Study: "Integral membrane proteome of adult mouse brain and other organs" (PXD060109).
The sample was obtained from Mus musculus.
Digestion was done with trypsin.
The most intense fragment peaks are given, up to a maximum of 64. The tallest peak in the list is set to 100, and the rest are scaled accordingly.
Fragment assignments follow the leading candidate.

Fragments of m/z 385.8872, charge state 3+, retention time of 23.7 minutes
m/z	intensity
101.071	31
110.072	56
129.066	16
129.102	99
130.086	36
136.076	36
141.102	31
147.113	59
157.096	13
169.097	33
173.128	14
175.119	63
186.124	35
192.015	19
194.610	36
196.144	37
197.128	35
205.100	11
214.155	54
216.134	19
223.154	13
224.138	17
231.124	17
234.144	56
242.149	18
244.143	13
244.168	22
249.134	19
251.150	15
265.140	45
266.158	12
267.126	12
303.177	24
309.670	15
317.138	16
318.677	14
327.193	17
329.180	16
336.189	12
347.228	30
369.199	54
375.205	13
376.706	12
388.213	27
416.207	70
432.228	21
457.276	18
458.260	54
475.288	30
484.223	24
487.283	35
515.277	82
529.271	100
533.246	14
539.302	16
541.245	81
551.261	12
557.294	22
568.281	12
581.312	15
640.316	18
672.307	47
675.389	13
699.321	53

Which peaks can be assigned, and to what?
immonium Q 101.07, immonium H 110.07, y1-H2O 129.10, y1-NH3 130.09, y1 147.11, y2-H2O 216.13, y2 234.14, b2-NH3 249.13, b2 266.16, internal-QSL 329.18, y3 347.23, y4-H2O 457.28, y4-NH3 458.26, y4 475.29, b5-NH3 551.26, b5 568.28

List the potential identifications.
KHSQSLQLSK (secure, 99%)

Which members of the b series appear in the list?
b2 and b5.

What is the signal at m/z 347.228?
m/z: 347.228 | Ion: y3 | Description: the last 3 residues (LSK), charge 1+

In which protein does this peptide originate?
Dyslexia-associated protein KIAA0319-like protein (Kiaa0319l, Q8K135), residues 361 to 370; it is shared, with other genes numbering 1.

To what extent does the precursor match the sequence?
Against the calculated m/z of 385.8875, the error is -0.9 ppm.